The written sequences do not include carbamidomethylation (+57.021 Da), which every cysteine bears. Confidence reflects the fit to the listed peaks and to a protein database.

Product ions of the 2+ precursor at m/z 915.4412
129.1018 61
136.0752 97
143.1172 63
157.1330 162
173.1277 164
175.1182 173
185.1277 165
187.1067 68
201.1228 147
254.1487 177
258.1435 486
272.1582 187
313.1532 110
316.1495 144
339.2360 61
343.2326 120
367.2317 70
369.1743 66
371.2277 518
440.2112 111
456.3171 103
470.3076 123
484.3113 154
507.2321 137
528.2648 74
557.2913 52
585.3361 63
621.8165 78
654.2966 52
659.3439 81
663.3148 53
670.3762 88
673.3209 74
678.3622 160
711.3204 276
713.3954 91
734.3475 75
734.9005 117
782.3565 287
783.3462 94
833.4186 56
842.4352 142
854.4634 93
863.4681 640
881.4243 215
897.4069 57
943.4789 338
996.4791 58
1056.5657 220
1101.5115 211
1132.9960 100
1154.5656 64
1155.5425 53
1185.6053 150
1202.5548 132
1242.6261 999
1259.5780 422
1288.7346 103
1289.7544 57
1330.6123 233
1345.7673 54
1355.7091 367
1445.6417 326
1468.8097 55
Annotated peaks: none made
Suggested sequence: none found

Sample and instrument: Sample conditions: organism: Synechococcus; treatment: cyanophage infection. The protein sample was treated with trypsin for digestion. The measurements used Q Exactive as the mass spectrometer and HCD for fragmentation.